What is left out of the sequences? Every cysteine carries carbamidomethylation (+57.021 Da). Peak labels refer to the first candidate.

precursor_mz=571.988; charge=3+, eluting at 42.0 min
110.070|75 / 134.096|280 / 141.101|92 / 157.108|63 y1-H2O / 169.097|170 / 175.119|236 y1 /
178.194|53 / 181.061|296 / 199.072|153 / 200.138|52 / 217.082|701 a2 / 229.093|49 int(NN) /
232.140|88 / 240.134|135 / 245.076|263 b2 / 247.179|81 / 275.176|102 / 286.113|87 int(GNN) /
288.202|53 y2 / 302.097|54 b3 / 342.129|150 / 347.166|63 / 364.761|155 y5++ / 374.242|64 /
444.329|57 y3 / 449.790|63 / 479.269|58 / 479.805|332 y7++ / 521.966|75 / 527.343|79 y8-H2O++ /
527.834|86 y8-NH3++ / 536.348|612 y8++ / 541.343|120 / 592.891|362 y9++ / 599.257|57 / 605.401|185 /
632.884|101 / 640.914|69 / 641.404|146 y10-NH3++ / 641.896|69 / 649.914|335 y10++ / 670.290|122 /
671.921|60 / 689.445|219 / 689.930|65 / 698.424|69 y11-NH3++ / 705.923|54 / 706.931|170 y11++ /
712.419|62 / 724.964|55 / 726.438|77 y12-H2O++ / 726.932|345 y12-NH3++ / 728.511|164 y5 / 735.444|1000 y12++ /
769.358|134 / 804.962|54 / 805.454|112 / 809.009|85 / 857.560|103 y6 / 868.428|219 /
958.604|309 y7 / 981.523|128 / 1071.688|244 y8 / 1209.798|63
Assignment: DEGNNLLTEK[+28.0313]QK[+28.0313]LR
Probability correct: 90%
Mods: dimethylation on K10 and dimethylation on K12; Calculated monoisotopic mass: 1712.9421 Da; Backbone bonds with an ion: 11 of 13; Organism: Mus musculus; Measured neutral mass: 1712.942 Da

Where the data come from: Species of origin: Mus musculus. Conditions of this sample: strain: C57BL/6; material: primary cortical neurons (embryonic, 7 days in vitro); medium: neurobasal medium with B27; extract: N-terminal peptide enrichment (TAILS); fraction: fraction 2. The digesting enzyme was trypsin. Spectra from LTQ Orbitrap, fragmentation method HCD.